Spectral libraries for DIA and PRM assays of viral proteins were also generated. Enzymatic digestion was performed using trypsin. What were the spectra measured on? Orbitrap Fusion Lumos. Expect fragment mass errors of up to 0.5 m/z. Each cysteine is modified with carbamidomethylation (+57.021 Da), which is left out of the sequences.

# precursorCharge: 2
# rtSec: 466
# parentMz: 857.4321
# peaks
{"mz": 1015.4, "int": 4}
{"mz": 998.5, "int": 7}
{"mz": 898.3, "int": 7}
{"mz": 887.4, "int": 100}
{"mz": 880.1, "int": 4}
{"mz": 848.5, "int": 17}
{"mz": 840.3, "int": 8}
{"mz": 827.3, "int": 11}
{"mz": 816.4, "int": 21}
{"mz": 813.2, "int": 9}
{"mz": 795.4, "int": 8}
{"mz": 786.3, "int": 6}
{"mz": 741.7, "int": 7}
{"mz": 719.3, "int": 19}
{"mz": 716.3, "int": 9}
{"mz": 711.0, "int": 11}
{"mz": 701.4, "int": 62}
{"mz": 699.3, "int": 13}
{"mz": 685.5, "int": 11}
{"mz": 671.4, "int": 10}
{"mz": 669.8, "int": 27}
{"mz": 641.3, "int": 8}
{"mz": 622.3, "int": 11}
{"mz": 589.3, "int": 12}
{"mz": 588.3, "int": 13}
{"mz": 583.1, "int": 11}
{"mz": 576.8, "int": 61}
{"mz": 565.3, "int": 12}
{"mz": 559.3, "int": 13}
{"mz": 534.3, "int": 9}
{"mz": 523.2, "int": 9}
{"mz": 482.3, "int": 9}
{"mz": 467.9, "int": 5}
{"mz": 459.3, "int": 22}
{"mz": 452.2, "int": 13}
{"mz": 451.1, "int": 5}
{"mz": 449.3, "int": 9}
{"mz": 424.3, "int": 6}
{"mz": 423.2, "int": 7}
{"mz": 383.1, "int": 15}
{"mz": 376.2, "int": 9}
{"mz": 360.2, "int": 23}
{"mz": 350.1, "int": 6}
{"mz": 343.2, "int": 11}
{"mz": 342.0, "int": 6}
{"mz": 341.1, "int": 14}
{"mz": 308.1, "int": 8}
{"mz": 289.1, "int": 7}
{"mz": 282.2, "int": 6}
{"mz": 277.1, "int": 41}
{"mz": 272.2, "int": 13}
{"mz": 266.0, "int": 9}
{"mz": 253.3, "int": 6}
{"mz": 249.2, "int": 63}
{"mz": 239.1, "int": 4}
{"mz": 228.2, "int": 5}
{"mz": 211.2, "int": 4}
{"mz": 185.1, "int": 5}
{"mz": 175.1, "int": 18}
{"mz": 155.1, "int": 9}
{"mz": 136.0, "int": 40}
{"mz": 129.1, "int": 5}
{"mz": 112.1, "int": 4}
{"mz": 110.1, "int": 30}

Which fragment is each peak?
175.1 y1
289.1 y2
360.2 y3
459.3 y4
588.3 y5
701.4 y6
816.4 y7
887.4 y8
1015.4 y9
576.8 y10^2
641.3 y11^2
669.8 y12^2
719.3 y13^2
277.1 b2
376.2 b3
699.3 b6
827.3 b7
898.3 b8
343.2 y3-NH3
998.5 y9-NH3
249.2 a2
534.3 a5
671.4 a6
848.5 parent-H2O^2
110.1 immonium H

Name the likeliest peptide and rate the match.
YLVGEHQADLEVANR (99%)

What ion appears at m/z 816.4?
Identity of m/z 816.4: y7 - the last 7 residues (DLEVANR), charge 1+.

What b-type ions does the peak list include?
b2, b3, b6, b7 and b8.

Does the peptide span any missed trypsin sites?
The peptide contains none.

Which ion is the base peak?
Peak m/z 887.4 -> y8: the last 8 residues (ADLEVANR), charge 1+.